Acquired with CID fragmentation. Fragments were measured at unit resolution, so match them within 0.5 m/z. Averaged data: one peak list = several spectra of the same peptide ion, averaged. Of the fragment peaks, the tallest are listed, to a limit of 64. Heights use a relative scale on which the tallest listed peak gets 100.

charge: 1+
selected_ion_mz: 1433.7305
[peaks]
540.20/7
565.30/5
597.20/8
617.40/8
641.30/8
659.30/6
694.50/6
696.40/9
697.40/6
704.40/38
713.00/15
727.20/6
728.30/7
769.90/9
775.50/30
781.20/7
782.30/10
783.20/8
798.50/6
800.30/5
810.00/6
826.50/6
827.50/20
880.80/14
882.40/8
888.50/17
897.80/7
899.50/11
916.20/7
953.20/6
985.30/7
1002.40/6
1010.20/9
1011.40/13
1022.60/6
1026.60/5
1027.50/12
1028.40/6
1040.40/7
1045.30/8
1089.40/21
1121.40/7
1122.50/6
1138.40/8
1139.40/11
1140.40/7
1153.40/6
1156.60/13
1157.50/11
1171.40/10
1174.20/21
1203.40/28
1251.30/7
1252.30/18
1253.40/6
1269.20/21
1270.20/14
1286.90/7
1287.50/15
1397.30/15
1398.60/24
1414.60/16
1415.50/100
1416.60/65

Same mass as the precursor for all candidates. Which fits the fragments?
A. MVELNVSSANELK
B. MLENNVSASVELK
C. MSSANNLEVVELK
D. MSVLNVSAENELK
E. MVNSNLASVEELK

E - MVNSNLASVEELK. The number of matched b and y ions is 4 for A, 3 for B, 3 for C, 3 for D and 12 for E.

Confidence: very strong, 99%
Peak labels: 1415.50: parent-H2O, 704.40: y6, 775.50: y7, 1203.40: y11, 1089.40: y10, 888.50: y8 or a9, 1287.50: b12, 1156.60: b11-H2O, 1027.50: b10-H2O, 1157.50: b11-H2O isotope, 1045.30: b10, 1028.40: b10-H2O isotope